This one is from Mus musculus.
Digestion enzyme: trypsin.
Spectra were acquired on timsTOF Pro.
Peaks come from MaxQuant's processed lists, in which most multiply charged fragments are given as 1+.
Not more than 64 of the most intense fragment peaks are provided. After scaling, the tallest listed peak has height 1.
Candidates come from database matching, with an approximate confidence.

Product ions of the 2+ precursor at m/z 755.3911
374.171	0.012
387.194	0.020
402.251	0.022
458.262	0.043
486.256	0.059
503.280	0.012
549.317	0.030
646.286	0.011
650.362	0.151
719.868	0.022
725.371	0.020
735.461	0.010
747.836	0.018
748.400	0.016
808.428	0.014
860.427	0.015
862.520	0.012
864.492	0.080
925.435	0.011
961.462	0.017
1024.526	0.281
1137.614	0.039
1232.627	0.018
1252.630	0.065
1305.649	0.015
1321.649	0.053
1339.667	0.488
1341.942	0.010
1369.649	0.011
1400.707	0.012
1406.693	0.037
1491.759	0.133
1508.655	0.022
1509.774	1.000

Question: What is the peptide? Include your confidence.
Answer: AVSDIC[+57.0215]K[+86.0368]TFNIR, 90%

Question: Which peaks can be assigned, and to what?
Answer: 1509.774 = parent | 1339.667 = y10 | 1024.526 = y7 | 650.362 = y5 | 864.492 = y6 | 1252.630 = y9 | 486.256 = b5 | 1321.649 = y10-H2O | 458.262 = a5 | 1137.614 = y8 | 549.317 = y4 | 719.868 = y11++ | 402.251 = y3 | 961.462 = b8 | 860.427 = b7 | 646.286 = b6

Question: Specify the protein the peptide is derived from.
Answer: Fermitin family homolog 2 (Fermt2, Q8CIB5), residues 122 to 133.

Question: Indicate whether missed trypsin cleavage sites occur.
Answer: The peptide contains none.

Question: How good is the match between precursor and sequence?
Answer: The mass error is +1.3 ppm, as the calculated m/z is 755.3901.